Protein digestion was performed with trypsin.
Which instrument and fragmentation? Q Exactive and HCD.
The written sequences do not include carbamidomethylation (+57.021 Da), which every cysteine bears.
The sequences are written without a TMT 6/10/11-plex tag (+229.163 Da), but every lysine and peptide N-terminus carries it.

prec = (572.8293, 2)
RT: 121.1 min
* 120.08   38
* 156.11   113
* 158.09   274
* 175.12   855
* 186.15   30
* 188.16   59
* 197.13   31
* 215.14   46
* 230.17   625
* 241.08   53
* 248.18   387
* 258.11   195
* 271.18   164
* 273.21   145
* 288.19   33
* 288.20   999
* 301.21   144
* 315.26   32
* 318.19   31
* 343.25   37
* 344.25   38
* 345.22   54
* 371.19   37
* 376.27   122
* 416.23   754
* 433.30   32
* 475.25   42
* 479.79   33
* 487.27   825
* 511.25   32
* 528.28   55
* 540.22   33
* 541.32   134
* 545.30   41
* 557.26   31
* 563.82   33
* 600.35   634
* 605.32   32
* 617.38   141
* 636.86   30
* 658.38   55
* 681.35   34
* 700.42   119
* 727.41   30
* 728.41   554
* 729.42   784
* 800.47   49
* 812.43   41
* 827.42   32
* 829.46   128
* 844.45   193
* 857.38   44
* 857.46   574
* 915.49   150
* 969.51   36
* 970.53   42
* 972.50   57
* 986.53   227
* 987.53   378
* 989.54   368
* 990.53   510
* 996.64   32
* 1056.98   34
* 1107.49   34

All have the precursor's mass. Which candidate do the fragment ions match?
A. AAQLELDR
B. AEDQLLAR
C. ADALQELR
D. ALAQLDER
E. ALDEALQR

Answer: C, ADALQELR. For the b and y ions, the match counts are 4 for A, 4 for B, 13 for C, 4 for D and 4 for E.

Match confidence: 99%
Peak identities: 288.20 y2; 175.12 y1; 487.27 b3; 729.42 y6; 416.23 b2; 600.35 b4; 230.17 intact tag; 857.46 b6; 728.41 b5; 158.09 y1-NH3; 258.11 int. QE; 844.45 y7; 271.18 y2-NH3; 273.21 a1; 301.21 b1; 829.46 a6; 700.42 a5; 658.38 y5; 528.28 y4-NH3; 970.53 b7; 545.30 y4; 371.19 int. LQE; 563.82 p-H2O++; 827.42 y7-NH3